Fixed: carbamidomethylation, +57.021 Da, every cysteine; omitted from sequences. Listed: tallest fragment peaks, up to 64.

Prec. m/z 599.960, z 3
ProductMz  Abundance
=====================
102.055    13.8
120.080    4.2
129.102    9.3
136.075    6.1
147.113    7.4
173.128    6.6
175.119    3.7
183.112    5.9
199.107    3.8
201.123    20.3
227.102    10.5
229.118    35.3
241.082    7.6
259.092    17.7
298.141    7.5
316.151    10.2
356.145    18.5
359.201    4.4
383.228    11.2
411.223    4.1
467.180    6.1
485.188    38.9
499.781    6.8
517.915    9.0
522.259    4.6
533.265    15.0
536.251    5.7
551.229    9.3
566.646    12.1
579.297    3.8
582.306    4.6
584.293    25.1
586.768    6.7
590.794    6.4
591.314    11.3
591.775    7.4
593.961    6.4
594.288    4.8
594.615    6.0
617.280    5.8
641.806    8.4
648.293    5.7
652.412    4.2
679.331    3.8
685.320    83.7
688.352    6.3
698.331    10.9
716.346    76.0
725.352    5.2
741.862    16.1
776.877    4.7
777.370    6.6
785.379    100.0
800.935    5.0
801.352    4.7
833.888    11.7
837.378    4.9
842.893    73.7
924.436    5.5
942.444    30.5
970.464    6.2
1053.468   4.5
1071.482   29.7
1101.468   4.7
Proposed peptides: {"IDSISDSRLYDSSPSR": "99%"}
Chemical formula: C74H120N22O30 | Observed mass: 1796.858 Da
Fragment matches: y1 +R 175.119, y3 +PS 359.201, y5 +SS 533.265, y6 +D 648.293, y8 +LY 924.436, y10++ +SR 584.293, y11++ +D 641.806, y12++ +S 685.320, y13++ +I 741.862, y14++ +S 785.379, y15++ +D 842.893, b2 +ID 229.118, b3 +S 316.151, y15-H2O++ 833.888, b3-H2O 298.141, b4-H2O 411.223, a2 201.123, p-H2O+++ 593.961, p-NH3+++ 594.288, imm Y 136.075

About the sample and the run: Conditions of this sample: run type: standard. Fragmented by HCD. Material: synthetic peptides.